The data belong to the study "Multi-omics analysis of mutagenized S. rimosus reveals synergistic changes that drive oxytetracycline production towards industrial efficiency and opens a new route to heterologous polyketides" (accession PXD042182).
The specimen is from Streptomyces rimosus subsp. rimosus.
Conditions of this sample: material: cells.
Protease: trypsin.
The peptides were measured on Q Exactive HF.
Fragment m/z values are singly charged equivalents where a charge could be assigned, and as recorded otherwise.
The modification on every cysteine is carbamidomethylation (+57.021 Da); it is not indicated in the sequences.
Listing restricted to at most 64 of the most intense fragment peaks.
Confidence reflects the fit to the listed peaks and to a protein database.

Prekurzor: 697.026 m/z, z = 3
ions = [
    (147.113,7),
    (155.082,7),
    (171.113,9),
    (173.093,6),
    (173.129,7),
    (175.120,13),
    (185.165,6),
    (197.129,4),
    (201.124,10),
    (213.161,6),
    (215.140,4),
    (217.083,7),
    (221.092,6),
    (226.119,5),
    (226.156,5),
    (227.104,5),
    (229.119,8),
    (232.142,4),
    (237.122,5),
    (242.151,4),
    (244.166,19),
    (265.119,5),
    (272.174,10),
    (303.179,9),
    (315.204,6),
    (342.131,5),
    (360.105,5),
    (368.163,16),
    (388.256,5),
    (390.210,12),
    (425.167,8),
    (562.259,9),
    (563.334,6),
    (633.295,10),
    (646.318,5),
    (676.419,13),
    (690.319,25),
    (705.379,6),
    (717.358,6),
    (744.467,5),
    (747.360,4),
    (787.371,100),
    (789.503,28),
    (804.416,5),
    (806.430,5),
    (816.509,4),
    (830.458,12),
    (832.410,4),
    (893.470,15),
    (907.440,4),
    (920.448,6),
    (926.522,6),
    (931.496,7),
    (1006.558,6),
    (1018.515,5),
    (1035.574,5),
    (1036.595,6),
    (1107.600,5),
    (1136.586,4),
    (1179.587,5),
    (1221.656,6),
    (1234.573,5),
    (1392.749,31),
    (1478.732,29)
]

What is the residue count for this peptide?
Length: 21 residues.

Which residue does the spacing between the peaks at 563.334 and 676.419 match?
Taking the difference yields 113.085, in agreement with leucine or isoleucine (L/I), residue mass 113.084.

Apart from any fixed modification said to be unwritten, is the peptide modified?
No, nothing to report.

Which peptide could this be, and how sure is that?
LQALHLLPEDTAPGAGDSAGR (almost certain)

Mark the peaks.
y9 (787.371), b7 (789.503), y8 (690.319), b6 (676.419), y1 (175.120), y4 (390.210), y7 (633.295), y3 (303.179), y6 (562.259), b5 (563.334), int. PED (342.131), int. APG (226.119), y17 2+ (832.410), b2 (242.151), y2 (232.142)

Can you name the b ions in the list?
b2, b5, b6 and b7.

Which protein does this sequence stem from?
Pentachlorophenol 4-monooxygenase (pcpB3, A0ABY3YUB9), residues 524 to 544.

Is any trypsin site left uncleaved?
The peptide contains none.

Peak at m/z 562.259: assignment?
The signal at m/z 562.259 corresponds to y6, namely the last 6 residues (GDSAGR), charge 1+.